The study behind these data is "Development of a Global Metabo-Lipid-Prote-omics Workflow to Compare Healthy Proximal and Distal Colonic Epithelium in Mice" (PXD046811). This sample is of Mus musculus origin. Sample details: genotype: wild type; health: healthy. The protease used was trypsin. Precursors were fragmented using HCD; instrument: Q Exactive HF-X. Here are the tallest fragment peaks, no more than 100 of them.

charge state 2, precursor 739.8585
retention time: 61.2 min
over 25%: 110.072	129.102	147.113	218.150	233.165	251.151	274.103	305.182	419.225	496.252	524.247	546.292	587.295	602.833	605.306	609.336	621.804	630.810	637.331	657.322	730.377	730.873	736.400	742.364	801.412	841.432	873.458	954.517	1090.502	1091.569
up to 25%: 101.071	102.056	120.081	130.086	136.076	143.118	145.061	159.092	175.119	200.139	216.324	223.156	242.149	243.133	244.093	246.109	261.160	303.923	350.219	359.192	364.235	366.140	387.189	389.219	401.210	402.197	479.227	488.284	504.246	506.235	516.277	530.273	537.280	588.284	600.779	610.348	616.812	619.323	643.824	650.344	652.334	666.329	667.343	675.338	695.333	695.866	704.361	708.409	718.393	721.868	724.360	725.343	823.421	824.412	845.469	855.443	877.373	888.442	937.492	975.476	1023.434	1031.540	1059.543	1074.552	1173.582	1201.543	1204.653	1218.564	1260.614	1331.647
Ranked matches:
1) FLQDSSPSEELAR (almost certain, 99%)
Monoisotopic mass: 1477.7049 Da
Precursor mass error: -1.6 ppm
Bond coverage: 9 of 12
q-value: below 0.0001
Explained peaks: 101.071 -> Q immonium | 102.056 -> E immonium | 120.081 -> F immonium | 175.119 -> y1 | 233.165 -> a2 | 261.160 -> b2 | 389.219 -> b3 | 401.210 -> y7^2 | 488.284 -> y4 | 504.246 -> b4 | 600.779 -> y11-18^2 | 657.322 -> y12-18^2 | 666.329 -> y12^2 | 704.361 -> y6 | 801.412 -> y7 | 888.442 -> y8 | 975.476 -> y9 | 1090.502 -> y10 | 1201.543 -> y11-17 | 1218.564 -> y11 | 1331.647 -> y12